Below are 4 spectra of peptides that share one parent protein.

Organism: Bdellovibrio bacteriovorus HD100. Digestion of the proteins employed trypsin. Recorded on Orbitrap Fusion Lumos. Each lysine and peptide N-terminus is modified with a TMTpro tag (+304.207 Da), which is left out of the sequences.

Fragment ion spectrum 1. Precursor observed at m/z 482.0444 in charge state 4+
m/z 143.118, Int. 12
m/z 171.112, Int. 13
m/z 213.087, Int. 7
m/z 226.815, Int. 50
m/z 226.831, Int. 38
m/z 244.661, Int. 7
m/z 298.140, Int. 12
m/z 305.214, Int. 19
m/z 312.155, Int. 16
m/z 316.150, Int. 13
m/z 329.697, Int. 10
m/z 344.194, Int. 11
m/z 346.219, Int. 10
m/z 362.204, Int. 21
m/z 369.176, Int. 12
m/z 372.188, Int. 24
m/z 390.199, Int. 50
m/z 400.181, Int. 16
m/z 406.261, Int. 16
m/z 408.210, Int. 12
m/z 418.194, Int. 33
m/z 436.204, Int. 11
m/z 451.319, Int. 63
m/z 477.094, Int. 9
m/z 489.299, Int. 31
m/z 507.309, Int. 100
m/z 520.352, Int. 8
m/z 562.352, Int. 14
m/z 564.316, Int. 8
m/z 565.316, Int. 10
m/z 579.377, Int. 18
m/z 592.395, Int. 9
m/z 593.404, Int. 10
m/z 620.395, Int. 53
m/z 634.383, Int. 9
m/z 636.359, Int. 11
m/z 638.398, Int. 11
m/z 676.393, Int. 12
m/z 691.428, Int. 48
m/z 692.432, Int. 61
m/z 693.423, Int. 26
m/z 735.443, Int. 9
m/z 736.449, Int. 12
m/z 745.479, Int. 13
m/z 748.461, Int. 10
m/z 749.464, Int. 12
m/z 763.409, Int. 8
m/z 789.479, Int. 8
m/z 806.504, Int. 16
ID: TTIAVDTIINQK [high]
Ion assignments: int(AV-CO) (143.118), int(AV) (171.112), int(VDT-H2O) (298.140), whole tag (305.214), int(VDT) (316.150), b1 (406.261), y1 (451.319), b2-H2O (489.299), b2 (507.309), y2-NH3 (562.352), y2 (579.377), a3 (592.395), b3 (620.395), y3-NH3 (676.393), b4 (691.428), y3 (693.423), y4-NH3 (789.479), y4 (806.504)

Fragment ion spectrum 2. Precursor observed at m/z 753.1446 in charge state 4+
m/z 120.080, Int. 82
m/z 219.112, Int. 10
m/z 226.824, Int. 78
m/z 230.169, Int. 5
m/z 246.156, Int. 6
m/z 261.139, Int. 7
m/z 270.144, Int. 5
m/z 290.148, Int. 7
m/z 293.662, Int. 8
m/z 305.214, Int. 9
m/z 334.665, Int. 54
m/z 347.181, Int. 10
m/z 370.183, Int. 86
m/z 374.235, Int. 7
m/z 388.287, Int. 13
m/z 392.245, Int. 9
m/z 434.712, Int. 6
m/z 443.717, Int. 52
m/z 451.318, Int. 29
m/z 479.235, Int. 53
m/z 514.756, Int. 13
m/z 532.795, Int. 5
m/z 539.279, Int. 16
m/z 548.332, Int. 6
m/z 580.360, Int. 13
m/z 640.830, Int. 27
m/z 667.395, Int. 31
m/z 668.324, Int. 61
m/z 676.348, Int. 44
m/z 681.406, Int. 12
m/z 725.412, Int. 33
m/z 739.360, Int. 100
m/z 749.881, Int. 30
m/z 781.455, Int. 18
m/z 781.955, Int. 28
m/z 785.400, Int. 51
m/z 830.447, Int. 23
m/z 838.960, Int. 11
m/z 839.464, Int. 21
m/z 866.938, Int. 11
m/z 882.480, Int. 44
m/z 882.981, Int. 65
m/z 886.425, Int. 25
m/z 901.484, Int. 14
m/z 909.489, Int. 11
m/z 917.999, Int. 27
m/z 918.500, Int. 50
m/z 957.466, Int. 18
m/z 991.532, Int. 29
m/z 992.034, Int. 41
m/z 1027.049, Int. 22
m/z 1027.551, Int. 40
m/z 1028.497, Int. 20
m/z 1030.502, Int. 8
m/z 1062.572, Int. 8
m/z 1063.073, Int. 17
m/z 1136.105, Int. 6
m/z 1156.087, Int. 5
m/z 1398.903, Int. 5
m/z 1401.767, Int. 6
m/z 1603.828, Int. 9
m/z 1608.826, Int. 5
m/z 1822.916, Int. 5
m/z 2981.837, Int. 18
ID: SM[Oxidation]EAFAAFASDLDKASQQQLAR [high]
Ion assignments: Imm-F (120.080), y2 (246.156), int(AFA) (290.148), whole tag (305.214), b1 (392.245), b2 (539.279), y9++ (667.395), b3 (668.324), b4 (739.360), y11++ (781.455), y11++ isotope (781.955), y7 (830.447), y12++ (838.960), y12++ isotope (839.464), y13++ (882.480), y13++ isotope (882.981), b5 (886.425), y8 (901.484), y14-NH3++ (909.489), y14++ (917.999), y14++ isotope (918.500), b6 (957.466), y15++ (991.532), y15++ isotope (992.034), y16++ (1027.049), y16++ isotope (1027.551), b7 (1028.497), y17++ (1062.572), y17++ isotope (1063.073), y18++ (1136.105)

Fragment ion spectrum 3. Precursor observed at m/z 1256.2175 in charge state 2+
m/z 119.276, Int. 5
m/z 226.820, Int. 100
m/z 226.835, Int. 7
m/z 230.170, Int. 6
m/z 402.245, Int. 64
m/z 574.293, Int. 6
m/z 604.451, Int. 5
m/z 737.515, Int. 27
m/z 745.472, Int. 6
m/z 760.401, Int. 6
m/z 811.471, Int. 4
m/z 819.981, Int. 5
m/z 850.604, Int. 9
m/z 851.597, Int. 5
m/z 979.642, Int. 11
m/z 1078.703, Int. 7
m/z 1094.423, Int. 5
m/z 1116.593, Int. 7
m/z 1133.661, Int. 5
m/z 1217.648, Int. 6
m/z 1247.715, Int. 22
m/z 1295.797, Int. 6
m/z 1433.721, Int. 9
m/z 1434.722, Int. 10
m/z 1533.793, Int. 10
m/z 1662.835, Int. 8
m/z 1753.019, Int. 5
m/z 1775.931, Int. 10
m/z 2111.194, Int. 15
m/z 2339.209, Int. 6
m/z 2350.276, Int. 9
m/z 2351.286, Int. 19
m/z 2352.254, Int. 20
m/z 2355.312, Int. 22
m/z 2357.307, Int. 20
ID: KIEVSETGSVLSVGDGVAR [high]
Ion assignments: y4 (402.245), y6 (574.293), b1 (737.515), y8 (760.401), b10-NH3++ (811.471), b10++ (819.981), b2 (850.604), b3 (979.642), b4 (1078.703), y12 (1116.593), y13 (1217.648), y15 (1433.721), y15 isotope (1434.722)

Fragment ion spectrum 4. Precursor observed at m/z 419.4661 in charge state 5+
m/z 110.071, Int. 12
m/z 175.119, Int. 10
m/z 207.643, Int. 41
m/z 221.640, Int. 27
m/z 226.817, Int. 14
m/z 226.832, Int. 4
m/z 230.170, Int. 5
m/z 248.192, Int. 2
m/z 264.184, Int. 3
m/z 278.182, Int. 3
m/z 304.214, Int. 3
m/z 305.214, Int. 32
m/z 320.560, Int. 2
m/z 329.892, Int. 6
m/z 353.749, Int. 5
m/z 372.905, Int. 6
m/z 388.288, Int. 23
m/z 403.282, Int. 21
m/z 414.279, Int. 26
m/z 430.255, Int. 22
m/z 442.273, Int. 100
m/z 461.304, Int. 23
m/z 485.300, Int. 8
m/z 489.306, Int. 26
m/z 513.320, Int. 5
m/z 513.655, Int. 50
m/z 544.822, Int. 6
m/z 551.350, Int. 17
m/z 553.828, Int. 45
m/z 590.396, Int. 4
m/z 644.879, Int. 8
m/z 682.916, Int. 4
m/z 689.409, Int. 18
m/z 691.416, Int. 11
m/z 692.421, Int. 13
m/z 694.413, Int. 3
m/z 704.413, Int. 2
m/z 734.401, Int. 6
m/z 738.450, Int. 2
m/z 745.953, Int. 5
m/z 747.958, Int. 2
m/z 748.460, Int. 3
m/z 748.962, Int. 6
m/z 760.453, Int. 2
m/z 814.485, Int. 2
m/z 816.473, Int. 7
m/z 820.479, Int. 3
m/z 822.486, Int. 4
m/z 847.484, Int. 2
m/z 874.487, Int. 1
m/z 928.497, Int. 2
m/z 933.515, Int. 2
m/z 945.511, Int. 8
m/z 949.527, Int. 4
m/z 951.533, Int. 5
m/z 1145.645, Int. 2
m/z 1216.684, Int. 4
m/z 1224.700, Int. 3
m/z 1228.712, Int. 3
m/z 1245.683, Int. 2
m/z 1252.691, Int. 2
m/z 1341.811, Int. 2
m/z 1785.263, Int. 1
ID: HIKEGDVVKR [high]
Ion assignments: Imm-H (110.071), y1 (175.119), b1++ (221.640), b2++ (278.182), y2++ (304.214), whole tag (305.214), b3+++ (329.892), y3++ (353.749), b4+++ (372.905), y4++ (403.282), a1 (414.279), b6+++ (430.255), b1 (442.273), y6++ (489.306), y8+++ (513.655), y7-H2O++ (544.822), y9+++ (551.350), y7++ (553.828), y2-NH3 (590.396), b6++ (644.879), b7++ (694.413), int(KEGD) (734.401)

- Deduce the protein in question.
  ATP synthase subunit alpha (atpA, Q6MGM5).

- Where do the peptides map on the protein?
  KIEVSETGSVLSVGDGVAR (24-42), HIKEGDVVKR (83-92), TTIAVDTIINQK (178-189), SMEAFAAFASDLDKASQQQLAR (393-414).

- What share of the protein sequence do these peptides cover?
  Sequence coverage is 12% (63 of 507 residues).